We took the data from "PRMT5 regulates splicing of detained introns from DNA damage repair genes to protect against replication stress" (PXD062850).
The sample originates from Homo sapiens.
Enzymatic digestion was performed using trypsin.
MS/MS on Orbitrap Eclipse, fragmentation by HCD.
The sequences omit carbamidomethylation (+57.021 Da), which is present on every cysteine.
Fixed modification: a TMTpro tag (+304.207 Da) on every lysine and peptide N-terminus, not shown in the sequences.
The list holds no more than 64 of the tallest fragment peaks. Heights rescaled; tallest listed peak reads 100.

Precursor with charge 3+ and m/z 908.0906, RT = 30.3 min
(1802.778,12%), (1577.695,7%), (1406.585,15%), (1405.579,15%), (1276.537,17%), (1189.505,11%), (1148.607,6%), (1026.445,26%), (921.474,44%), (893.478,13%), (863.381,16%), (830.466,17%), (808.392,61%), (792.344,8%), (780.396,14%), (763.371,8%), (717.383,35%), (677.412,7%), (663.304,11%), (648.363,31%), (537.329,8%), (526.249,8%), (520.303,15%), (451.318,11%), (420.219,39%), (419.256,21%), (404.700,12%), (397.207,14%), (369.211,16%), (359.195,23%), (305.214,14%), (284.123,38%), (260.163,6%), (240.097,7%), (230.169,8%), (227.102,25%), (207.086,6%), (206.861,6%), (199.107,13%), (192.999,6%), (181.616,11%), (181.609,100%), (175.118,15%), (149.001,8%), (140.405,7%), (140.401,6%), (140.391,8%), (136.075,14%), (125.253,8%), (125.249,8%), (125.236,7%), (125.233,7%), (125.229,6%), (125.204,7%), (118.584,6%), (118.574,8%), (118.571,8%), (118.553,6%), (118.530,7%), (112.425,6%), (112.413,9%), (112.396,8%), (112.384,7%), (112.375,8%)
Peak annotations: 175.12 y1, 420.22 y4, 663.30 y6, 792.34 y7, 863.38 y8, 1026.45 y9, 1189.51 y10, 1276.54 y11, 1405.58 y12, 419.26 b1, 520.30 b2, 648.36 b3, 808.39 b4, 921.47 b5, 780.40 a4, 893.48 a5, 284.12 int(PEG), 397.21 int(IPEG), 526.25 int(PEGLE), 136.08 Imm-Y, 305.21 tag ion, 1406.59 y12+i
Best hit: NTQCIPEGLESYYAEQDSSAR
Conf.: 99%
Formula: C108[13C]7H177N29[15N]2O43S; Monoisotopic mass: 2721.2513 Da; Share of listed intensity explained: 48%; Backbone bonds with an ion: 14 of 20; Protein match: Neuronal vesicle trafficking-associated protein 1 (NSG1, P42857); Protein's organism: Homo sapiens; Measured neutral mass: 2721.250 Da